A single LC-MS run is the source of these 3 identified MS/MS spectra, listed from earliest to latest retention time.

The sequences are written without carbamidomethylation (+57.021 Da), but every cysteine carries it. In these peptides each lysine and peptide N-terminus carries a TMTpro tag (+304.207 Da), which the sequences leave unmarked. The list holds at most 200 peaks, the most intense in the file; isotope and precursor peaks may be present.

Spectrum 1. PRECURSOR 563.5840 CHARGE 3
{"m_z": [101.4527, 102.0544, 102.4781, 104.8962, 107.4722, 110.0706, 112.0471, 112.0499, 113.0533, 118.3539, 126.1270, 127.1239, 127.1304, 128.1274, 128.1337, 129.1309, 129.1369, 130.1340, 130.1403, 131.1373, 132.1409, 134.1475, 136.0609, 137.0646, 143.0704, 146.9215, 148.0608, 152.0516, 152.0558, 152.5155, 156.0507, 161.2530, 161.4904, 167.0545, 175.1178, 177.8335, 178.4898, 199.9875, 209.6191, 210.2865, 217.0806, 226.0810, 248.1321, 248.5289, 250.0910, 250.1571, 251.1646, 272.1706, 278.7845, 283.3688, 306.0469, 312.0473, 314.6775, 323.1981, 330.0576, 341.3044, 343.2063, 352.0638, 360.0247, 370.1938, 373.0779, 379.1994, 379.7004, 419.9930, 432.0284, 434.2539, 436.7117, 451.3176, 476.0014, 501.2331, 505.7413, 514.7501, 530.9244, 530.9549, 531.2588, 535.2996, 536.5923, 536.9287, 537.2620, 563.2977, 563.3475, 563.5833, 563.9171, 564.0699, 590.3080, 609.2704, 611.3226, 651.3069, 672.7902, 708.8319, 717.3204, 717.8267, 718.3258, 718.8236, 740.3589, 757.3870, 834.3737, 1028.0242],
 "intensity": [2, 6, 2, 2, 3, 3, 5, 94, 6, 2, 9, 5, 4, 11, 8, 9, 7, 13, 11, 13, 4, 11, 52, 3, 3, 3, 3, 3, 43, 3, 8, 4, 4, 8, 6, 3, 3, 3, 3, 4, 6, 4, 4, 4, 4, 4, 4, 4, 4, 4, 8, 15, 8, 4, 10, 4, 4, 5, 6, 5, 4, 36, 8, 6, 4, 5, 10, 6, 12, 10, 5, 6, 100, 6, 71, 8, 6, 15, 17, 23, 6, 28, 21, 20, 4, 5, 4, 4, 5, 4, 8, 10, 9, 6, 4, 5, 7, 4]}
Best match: S[Phospho]SEEDEERPAR [90%]; or SS[Phospho]EEDEERPAR [5%]
Positional isomers that this scan does not fully resolve.
Calculated monoisotopic mass: 1687.7375 Da; Intensity explained: 45%
Fragment annotation for the first candidate: 530.92 parent-H3PO4+++, 531.26 parent-H3PO4+++ iso1, 379.20 y6++, 563.58 parent+++, 563.92 parent+++ iso1, 131.14 reporter ion, 130.13 reporter ion, 130.14 reporter ion, 128.13 reporter ion, 134.15 reporter ion, 501.23 y8++, 436.71 y7++, 129.13 reporter ion, 126.13 reporter ion, 128.13 reporter ion, 379.70 y6++ iso1, 314.68 y5++, 834.37 b5-H3PO4, 129.14 reporter ion, 175.12 y1, 102.05 imm(E), 370.19 y6-H2O++, 609.27 y10++, 757.39 y6, 127.12 reporter ion, 740.36 y6-NH3, 708.83 b10-H3PO4++, 127.13 reporter ion, 590.31 b3-H3PO4, 343.21 y3, 132.14 reporter ion, 611.32 y5-NH3, 250.16 y4++

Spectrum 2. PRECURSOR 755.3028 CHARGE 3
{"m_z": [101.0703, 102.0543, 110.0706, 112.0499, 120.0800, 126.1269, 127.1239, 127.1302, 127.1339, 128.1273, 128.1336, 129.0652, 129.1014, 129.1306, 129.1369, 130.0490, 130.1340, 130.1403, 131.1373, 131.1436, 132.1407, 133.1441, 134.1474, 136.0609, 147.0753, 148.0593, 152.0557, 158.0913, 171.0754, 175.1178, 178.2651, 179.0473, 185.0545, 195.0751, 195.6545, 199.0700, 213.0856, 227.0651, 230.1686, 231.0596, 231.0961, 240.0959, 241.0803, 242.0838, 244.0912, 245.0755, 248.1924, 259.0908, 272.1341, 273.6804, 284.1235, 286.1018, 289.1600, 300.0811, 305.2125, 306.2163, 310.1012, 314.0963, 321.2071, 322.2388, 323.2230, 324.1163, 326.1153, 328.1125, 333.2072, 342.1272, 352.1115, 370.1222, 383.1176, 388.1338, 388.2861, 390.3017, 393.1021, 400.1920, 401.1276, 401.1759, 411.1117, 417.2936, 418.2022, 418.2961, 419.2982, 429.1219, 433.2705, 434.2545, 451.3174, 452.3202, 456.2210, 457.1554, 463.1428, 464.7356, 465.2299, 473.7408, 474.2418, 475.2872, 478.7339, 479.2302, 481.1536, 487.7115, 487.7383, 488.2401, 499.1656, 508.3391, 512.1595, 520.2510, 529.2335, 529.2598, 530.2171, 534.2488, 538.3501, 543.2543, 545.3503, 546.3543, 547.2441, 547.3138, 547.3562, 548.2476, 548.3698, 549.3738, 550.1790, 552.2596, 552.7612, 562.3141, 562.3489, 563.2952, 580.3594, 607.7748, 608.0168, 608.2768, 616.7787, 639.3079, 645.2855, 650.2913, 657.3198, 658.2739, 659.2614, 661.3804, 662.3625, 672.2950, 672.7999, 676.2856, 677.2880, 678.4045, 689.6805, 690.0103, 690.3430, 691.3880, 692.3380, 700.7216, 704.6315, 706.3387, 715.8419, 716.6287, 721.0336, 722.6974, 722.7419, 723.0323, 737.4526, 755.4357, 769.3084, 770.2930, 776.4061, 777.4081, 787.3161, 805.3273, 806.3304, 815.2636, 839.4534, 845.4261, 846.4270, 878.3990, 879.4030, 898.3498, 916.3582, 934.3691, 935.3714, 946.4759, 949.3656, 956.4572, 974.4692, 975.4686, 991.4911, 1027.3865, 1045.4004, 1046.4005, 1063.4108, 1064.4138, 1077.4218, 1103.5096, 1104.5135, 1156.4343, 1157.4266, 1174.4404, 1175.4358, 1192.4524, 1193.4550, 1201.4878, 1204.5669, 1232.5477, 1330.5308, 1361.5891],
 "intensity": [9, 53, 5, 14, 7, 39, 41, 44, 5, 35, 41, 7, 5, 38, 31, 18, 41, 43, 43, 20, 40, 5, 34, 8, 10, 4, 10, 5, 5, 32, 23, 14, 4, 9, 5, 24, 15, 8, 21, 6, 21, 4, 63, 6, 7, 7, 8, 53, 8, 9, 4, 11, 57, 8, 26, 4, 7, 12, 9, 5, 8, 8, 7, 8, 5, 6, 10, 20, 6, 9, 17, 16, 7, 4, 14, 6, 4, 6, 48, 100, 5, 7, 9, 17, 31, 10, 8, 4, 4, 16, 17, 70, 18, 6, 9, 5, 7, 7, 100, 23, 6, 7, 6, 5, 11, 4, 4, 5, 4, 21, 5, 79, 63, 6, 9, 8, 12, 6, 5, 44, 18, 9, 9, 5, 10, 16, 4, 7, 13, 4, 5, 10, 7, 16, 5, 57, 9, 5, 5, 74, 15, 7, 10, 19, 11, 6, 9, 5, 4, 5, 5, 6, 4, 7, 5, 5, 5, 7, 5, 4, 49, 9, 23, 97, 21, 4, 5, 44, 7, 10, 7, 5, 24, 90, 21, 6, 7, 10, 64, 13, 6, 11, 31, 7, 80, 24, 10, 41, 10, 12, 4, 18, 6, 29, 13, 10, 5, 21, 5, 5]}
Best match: IQDDS[Phospho]EEEEEEEENR [99%]
Calculated monoisotopic mass: 2262.8974 Da; Intensity explained: 63%
Fragment annotation: 418.30 b1, 805.33 y6, 934.37 y7, 1063.41 y8, 546.35 b2, 676.29 y5, 974.47 b6-H3PO4, 241.08 internal-EE-H2O, 547.24 y4, 289.16 y2, 661.38 b3, 102.05 imm(E), 259.09 internal-EE, 776.41 b4, 418.20 y3, 127.13 reporter ion, 845.43 b5-H3PO4, 130.14 reporter ion, 131.14 reporter ion, 130.13 reporter ion, 127.12 reporter ion, 128.13 reporter ion, 1103.51 b7-H3PO4, 132.14 reporter ion, 126.13 reporter ion, 129.13 reporter ion, 128.13 reporter ion, 134.15 reporter ion, 175.12 y1, 129.14 reporter ion, 1045.40 y8-H2O, 1192.45 y9, 305.21 intact tag, 916.36 y7-H2O, 1064.41 y8 iso1, 787.32 y6-H2O, 231.10 internal-EE-CO, 1232.55 b8-H3PO4, 935.37 y7 iso1, 806.33 y6 iso1, 370.12 internal-EEE-H2O, 131.14 reporter ion, 1174.44 y9-H2O, 390.30 a1, 658.27 y5-H2O, 677.29 y5 iso1, 1193.46 y9 iso1, 975.47 b6-H3PO4 iso1, 529.23 y4-H2O, 1201.49 b7, 1104.51 b7-H3PO4 iso1, 388.13 internal-EEE, 777.41 b4 iso1, 101.07 imm(Q), 547.36 b2 iso1, 272.13 y2-NH3, 548.25 y4 iso1, 244.09 internal-QD, 1046.40 y8-H2O iso1, 846.43 b5-H3PO4 iso1, 1175.44 y9-H2O iso1, 401.18 y3-NH3, 231.06 internal-DD, 242.08 internal-EE-H2O iso1, 158.09 y1-NH3, 419.30 b1 iso1, 127.13 reporter ion, 1361.59 b9-H3PO4, 133.14 reporter ion, 659.26 y5-NH3, 1330.53 b8, 400.19 y3-H2O, 530.22 y4-NH3, 306.22 intact tag iso1

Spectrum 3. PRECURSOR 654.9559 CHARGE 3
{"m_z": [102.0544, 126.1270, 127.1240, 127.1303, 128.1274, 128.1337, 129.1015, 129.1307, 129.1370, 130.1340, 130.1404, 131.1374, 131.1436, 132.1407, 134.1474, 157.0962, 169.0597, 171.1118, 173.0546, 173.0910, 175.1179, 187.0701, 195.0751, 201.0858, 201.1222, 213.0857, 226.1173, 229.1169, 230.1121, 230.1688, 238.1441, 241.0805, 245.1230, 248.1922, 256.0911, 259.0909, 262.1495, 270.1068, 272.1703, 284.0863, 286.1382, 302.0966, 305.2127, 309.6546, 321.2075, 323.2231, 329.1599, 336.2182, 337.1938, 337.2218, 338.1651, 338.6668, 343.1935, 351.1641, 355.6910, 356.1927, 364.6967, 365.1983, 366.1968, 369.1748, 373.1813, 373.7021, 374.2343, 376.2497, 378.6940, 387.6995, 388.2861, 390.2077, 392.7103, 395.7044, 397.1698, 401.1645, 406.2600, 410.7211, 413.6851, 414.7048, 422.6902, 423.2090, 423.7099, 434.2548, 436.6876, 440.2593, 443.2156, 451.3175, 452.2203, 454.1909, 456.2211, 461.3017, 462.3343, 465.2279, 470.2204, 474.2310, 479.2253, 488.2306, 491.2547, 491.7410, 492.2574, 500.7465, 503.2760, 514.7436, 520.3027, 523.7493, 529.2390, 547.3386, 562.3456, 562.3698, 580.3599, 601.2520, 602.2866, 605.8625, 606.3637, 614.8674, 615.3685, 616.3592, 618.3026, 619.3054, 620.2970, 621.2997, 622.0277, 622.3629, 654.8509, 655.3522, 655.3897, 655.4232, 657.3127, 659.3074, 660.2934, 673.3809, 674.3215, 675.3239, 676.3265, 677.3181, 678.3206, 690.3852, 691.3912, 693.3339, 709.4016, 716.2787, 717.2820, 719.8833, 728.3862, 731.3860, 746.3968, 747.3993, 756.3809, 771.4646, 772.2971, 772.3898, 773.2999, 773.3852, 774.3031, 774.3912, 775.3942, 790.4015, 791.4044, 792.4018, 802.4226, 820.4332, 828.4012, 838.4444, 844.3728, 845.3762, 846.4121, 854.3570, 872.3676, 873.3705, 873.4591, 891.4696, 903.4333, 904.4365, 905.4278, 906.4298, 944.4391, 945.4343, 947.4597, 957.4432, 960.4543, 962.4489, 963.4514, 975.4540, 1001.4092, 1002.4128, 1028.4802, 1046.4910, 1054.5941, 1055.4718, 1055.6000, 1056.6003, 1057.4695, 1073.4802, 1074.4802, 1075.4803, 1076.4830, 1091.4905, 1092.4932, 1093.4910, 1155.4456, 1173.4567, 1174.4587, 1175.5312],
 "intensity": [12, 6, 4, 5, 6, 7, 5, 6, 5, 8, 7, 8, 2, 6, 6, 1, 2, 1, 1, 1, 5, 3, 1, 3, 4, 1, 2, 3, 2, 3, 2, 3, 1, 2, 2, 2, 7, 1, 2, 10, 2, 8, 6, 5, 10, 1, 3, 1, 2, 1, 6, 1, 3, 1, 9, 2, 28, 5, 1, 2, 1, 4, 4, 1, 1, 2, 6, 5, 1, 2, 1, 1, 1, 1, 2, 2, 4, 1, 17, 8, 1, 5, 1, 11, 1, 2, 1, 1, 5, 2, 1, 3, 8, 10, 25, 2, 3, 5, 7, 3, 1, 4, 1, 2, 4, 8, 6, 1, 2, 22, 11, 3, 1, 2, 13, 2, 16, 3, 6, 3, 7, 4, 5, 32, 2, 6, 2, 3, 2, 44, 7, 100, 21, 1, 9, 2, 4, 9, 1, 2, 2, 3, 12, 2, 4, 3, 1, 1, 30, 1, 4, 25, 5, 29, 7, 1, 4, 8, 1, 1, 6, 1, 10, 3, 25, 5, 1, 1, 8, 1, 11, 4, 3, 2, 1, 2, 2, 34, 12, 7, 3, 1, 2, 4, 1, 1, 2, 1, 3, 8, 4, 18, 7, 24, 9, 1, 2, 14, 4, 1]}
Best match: S[Phospho]EDGVEGDLGETQSR [98%]
Calculated monoisotopic mass: 1961.8540 Da; Intensity explained: 62%
Fragment annotation: 677.32 y6, 675.32 b4-H3PO4, 962.45 y9, 773.30 b4, 790.40 y7, 774.39 b5-H3PO4, 491.25 y4, 872.37 b5, 1091.49 y10, 678.32 y6 iso1, 1075.48 b8-H3PO4, 620.30 y5, 1173.46 b8, 618.30 b3-H3PO4, 963.45 y9 iso1, 102.05 imm(E), 905.43 y8, 284.09 internal-EDG-H2O, 1092.49 y10 iso1, 716.28 b3, 302.10 internal-EDG, 1073.48 y10-H2O, 903.43 b6-H3PO4, 130.13 reporter ion, 131.14 reporter ion, 791.40 y7 iso1, 262.15 y2, 130.14 reporter ion, 503.28 b2-H3PO4, 1076.48 b8-H3PO4 iso1, 676.33 b4-H3PO4 iso1, 128.13 reporter ion, 132.14 reporter ion, 305.21 intact tag, 129.13 reporter ion, 134.15 reporter ion, 844.37 a5, 126.13 reporter ion, 659.31 y6-H2O, 128.13 reporter ion, 175.12 y1, 390.21 y3, 775.39 b5-H3PO4 iso1, 873.37 b5 iso1, 129.10 internal-GV-CO, 127.13 reporter ion, 129.14 reporter ion, 774.30 b4 iso1, 1174.46 b8 iso1, 127.12 reporter ion, 906.43 y8 iso1, 201.12 internal-VE-CO, 1074.48 y10-H2O iso1, 1001.41 b6, 944.44 y9-H2O, 492.26 y4 iso1, 621.30 y5 iso1, 474.23 y4-NH3, 187.07 internal-EG, 229.12 internal-VE, 854.36 b5-H2O, 602.29 y5-H2O, 660.29 y6-NH3, 619.31 b3-H3PO4 iso1, 169.06 internal-EG-H2O, 286.14 internal-GVE, 960.45 b7-H3PO4, 1155.45 b8-H2O, 945.43 y9-H2O iso1, 395.70 y7++, 131.14 reporter ion, 230.11 internal-TQ, 904.44 b6-H3PO4 iso1, 173.05 internal-DG, 772.39 y7-H2O, 1093.49 y10 iso2, 171.11 internal-LG, 717.28 b3 iso1, 845.38 a5 iso1, 157.10 internal-GV, 373.18 y3-NH3, 245.12 y2-NH3, 601.25 b2, 792.40 y7 iso2, 401.16 internal-EDGV, 1002.41 b6 iso1

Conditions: Sample conditions: fraction: 1. The digesting enzyme was trypsin. MS/MS fragmentation: HCD.